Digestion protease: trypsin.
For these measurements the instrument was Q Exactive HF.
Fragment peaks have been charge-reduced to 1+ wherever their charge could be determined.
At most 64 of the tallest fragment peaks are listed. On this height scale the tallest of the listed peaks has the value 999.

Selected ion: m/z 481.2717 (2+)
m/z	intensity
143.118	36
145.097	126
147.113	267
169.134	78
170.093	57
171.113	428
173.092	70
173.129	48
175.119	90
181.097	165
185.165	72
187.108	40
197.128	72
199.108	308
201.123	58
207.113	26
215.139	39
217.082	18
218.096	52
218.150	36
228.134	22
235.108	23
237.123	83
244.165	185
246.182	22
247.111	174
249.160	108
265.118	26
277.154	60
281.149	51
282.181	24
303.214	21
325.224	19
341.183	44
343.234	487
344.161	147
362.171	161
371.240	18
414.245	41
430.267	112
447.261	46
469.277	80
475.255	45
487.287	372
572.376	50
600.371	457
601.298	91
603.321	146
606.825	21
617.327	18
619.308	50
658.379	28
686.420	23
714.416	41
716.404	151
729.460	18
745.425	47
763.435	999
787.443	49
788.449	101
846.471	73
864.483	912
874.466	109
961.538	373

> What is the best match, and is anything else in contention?
PTYLGSPVK
Certainty: almost certain, 99%
Competing matches: none close

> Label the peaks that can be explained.
y1: 147.113
PV-28 internal: 169.134
a2: 171.113
b2-18: 181.097
PV internal: 197.128
b2: 199.108
TY-28 internal: 237.123
y2: 246.182
YL-28 internal: 249.160
TY internal: 265.118
YL internal: 277.154
y3-18: 325.224
GSPV internal: 341.183
y3: 343.234
b3-18: 344.161
b3: 362.171
y4: 430.267
a4: 447.261
y5-18: 469.277
b4: 475.255
y5: 487.287
y6: 600.371
b6-18: 601.298
b6: 619.308
y7-18: 745.425
y7: 763.435
y8-18: 846.471
y8: 864.483
precursor: 961.538

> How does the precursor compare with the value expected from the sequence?
Computed m/z 481.2713, giving +0.8 ppm error.